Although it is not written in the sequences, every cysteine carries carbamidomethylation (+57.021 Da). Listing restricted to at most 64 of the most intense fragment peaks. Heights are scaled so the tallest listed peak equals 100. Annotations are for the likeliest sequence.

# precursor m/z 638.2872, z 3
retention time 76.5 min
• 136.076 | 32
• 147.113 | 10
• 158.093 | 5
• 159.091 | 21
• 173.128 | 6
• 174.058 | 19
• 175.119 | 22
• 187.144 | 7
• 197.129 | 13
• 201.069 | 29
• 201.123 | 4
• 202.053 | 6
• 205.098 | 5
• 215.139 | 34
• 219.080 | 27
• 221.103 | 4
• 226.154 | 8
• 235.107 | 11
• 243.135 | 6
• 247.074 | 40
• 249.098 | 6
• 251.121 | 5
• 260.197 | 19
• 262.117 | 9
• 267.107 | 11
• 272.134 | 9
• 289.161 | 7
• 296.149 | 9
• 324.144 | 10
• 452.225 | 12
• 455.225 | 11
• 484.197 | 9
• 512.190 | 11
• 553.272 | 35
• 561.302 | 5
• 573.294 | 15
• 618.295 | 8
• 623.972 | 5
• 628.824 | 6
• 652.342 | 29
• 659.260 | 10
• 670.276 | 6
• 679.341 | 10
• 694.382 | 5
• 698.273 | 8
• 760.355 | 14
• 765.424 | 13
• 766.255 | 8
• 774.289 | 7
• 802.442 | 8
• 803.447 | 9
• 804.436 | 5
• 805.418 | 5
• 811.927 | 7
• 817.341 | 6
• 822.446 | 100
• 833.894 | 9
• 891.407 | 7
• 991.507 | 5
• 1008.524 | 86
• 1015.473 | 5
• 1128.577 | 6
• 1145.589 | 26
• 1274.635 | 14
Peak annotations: 822.446 is y7; 1008.524 is y8; 247.074 is b2; 553.272 is y4; 136.076 is imm(Y); 652.342 is y5; 219.080 is a2; 1145.589 is y9; 175.119 is y1; 159.091 is imm(W); 573.294 is y9^2; 760.355 is y13^2; 1274.635 is y10; 765.424 is y6; 452.225 is y3; 267.107 is internal-EH; 324.144 is internal-HW; 262.117 is internal-FGG; 296.149 is internal-HW-CO; 833.894 is y14^2; 272.134 is y2-NH3; 289.161 is y2; 891.407 is y15^2; 249.098 is internal-EH-H2O; 173.128 is internal-VT-CO; 804.436 is y7-H2O; 991.507 is y8-NH3; 205.098 is internal-FG; 805.418 is y7-NH3; 158.093 is y1-NH3; 201.123 is internal-VT
Best match: MDFGGMEHWGLVTYNR, 0.99
Mods: none
Chemical formula: C85H121N23O24S2
Cleavages seen: 13 of 15
Source protein: Aminopeptidase (DPMN_193970, A0A9D3Y1E4)
Species: Dreissena polymorpha

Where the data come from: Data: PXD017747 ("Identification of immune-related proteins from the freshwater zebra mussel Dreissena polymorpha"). Sample organism: Dreissena polymorpha. The protease here was trypsin. Recorded on Q Exactive HF.